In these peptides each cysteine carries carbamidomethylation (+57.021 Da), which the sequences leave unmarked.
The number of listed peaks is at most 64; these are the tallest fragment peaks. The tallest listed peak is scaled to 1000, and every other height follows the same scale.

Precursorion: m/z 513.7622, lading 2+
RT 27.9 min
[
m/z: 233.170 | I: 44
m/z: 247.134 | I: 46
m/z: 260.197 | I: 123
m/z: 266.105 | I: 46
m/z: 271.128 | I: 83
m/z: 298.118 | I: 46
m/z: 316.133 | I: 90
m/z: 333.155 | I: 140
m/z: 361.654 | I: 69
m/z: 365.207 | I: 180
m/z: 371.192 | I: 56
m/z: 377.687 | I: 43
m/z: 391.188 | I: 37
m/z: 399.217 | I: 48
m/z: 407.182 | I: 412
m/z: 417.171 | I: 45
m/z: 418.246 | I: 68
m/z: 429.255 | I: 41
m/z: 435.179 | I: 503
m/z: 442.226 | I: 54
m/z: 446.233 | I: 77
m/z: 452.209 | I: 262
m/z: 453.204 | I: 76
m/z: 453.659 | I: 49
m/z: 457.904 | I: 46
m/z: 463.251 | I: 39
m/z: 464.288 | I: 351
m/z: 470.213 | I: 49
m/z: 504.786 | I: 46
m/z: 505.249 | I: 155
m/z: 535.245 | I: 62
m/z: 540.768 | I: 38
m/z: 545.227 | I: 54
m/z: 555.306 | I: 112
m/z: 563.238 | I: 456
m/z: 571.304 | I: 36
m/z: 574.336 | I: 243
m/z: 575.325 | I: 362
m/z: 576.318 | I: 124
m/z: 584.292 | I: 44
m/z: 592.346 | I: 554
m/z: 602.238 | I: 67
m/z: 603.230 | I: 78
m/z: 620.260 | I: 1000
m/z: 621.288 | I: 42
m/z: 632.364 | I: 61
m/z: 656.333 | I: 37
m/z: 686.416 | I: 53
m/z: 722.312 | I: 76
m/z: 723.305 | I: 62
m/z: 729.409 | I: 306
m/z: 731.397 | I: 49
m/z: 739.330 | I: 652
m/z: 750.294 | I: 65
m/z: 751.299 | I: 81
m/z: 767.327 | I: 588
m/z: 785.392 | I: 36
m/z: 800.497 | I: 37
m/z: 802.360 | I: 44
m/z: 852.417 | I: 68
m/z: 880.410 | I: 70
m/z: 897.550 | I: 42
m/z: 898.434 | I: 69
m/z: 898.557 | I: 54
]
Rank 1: (pyro)-EWHQGFLK
P(correct): 70%
Not ruled out: other (prob. 30%)
Neutral mass: 1025.510 Da
Assignments: 260.197 y2 +LK | 464.288 y4 +GF | 592.346 y5 +Q | 729.409 y6 +H | 365.207 y6^2 | 298.118 b2 +(pyro)-EW | 435.179 b3 +H | 563.238 b4 +Q | 620.260 b5 +G | 767.327 b6 +F | 880.410 b7 +L | 575.325 y5-17 | 417.171 b3-18 | 545.227 b4-18 | 603.230 b5-17 | 750.294 b6-17 | 407.182 a3 | 535.245 a4 | 739.330 a6 | 852.417 a7 | 505.249 precursor-17^2 | 333.155 int(QGF) | 452.209 int(WHQ) | 470.213 int(HQGF)

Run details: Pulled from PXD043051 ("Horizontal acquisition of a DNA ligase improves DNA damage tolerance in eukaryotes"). The sample derives from Adineta vaga. Sample conditions: material: whole animal soluble protein extract. Proteolysis: trypsin. Tandem mass spectra were obtained on timsTOF Pro.